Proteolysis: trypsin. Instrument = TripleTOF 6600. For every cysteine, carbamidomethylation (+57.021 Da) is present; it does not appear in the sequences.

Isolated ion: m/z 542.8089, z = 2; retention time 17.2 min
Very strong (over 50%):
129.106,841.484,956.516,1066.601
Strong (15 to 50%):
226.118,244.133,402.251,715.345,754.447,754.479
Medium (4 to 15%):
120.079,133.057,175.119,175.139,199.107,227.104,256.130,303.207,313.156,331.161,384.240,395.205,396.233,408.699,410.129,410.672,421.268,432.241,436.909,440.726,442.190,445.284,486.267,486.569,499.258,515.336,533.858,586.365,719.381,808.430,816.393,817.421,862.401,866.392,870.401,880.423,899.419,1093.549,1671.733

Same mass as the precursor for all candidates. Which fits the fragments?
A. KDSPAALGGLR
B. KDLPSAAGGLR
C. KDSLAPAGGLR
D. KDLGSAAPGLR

KDSPAALGGLR, labeled A. How many b and y ions does each candidate match? 10 for A, 5 for B, 7 for C and 4 for D.

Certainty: very high
Labelled peaks:
956.516 y10
841.484 y9
754.447 y8
226.118 b2-H2O
244.133 b2
402.251 y4
515.336 y5
586.365 y6
175.119 y1
227.104 b2-NH3
313.156 b3-H2O
331.161 b3
256.130 int. SPA
499.258 b5